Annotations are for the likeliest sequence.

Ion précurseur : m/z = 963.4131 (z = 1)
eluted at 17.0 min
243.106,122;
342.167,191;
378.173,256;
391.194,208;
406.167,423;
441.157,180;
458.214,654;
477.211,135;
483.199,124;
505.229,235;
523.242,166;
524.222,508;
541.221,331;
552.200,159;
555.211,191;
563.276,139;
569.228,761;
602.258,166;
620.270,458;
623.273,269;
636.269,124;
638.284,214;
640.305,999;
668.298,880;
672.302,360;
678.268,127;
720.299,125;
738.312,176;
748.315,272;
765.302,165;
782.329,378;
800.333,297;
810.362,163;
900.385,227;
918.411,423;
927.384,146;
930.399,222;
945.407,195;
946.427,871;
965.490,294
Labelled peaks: 523.242: y4, 800.333: y7 +YGG, 441.157: b4, 569.228: b5 +Q, 668.298: b6 +V, 782.329: b7 +N, 505.229: y4-18, 620.270: y6-17, 552.200: b5-17, 765.302: b7-17, 640.305: a6, 945.407: parent-18, 243.106: GGQ internal, 342.167: QVN internal, 406.167: YGGQ internal
What it could be:
1) YYGGQVNY, 99%
Chemical formula: C45H58N10O14 | Calculated monoisotopic mass: 962.4134 Da | Cleavages seen: 5 of 7 | Protein match: Protein mono-ADP-ribosyltransferase PARP8 (PARP8, Q8N3A8) | Measured neutral mass: 962.406 Da

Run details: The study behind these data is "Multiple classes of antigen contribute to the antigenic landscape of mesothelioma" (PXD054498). The sample was prepared from Homo sapiens. Sample details: material: pleural effusion cells; clinical group: epithelioid malignant pleural mesothelioma; extract: HLA class I peptides (W6/32 immunoprecipitation). Peptides analyzed as is, no protease digest. MS instrument: Bruker Daltonics timsTOF series.